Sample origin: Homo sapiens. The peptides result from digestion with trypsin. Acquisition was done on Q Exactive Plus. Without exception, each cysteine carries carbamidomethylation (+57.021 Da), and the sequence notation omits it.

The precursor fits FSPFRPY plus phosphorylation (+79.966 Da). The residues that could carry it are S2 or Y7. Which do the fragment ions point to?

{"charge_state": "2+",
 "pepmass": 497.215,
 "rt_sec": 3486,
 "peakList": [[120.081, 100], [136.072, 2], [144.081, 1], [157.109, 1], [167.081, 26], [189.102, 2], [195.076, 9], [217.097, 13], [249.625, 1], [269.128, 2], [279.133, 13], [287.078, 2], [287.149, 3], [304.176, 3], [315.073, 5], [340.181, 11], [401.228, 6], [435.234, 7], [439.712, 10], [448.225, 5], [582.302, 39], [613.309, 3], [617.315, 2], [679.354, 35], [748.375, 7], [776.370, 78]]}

S2 is the site: FS[Phospho]PFRPY. S2 accounts for y2 at 279.133, y4 at 582.302 and y5 at 679.354, which Y7 cannot do.

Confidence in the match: almost certain
Peaks accounted for: 120.081 is F immonium | 217.097 is b2-H3PO4 | 279.133 is y2 | 287.078 is a2 | 304.176 is internal FR | 315.073 is b2 | 340.181 is y5 2+ | 401.228 is internal PFR | 435.234 is y3 | 448.225 is precursor-H3PO4 2+ | 582.302 is y4 | 617.315 is b5-H3PO4 | 679.354 is y5 | 748.375 is y6-H3PO4